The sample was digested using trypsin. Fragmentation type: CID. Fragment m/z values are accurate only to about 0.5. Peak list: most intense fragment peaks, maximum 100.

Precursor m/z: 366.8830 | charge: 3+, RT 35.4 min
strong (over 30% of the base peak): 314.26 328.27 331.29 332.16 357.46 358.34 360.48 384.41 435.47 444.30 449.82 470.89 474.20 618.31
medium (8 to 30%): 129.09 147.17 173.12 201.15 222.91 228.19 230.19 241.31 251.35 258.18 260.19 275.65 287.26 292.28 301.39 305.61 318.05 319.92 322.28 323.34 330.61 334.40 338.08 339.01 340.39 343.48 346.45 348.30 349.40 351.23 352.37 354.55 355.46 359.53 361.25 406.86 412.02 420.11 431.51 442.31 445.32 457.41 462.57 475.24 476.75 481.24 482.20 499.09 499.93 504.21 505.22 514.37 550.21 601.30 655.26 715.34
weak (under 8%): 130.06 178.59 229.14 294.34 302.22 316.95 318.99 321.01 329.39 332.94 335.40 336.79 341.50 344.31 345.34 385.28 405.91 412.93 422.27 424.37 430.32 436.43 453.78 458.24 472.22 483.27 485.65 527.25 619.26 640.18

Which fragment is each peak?
y1 147.17, y2 260.19, y3 331.29, y4 444.30, y5 618.31, y7^2 406.86, y8^2 435.47, b2 230.19, b3 287.26, b5 481.24, b5^2 241.31, b6 655.26, b6^2 328.27, y1-18 129.09, y3-17 314.26, b4 or b7^2 384.41, y4 iso1 445.32, y5 iso1 619.26

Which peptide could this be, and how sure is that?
{"KTGPPC(pam)IALK": 0.90}